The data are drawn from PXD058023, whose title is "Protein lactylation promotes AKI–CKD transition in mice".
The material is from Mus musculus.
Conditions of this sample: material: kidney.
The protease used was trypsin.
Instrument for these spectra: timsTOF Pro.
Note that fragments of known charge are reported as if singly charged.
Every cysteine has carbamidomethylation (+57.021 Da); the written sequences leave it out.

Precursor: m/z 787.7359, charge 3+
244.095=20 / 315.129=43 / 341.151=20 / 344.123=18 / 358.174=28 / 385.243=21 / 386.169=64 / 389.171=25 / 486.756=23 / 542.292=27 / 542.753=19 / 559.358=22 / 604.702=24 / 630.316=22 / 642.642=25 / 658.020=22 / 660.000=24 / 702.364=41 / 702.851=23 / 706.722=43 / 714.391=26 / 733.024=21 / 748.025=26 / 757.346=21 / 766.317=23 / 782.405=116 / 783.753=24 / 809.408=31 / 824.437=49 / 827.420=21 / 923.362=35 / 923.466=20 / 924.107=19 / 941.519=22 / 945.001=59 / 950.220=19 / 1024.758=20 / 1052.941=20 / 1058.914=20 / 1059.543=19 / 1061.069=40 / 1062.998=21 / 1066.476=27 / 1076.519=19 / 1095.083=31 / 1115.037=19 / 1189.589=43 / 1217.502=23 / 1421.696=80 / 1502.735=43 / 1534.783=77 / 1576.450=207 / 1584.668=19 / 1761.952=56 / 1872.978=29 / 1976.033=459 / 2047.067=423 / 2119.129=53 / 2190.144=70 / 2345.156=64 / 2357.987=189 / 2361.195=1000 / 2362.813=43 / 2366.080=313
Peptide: GDAAASQLILYHYPELKEEK[hydroxyisobutyryl] (speculative, 25%); or GDAAASQLILYHYPELK[hydroxyisobutyryl]EEK (speculative, 15%); or none of these (tentative, 60%)
The fragments leave the site open.
Measured neutral mass: 2360.186 Da
Fragment ions for the first candidate: 244.095 = b3+ | 315.129 = b4+ | 358.174 = a5+ | 386.169 = b5+ | 702.364 = b13++ | 702.851 = y10-NH3++ | 714.391 = y5-H2O+ | 809.408 = b9-H2O+ | 824.437 = y12++ | 827.420 = b9+ | 923.466 = b10-NH3+ | 945.001 = y14++ | 1059.543 = y17++ | 1095.083 = y18++ | 1421.696 = y10+ | 1534.783 = y11+ | 1976.033 = y15+ | 2047.067 = y16+ | 2361.195 = precursor+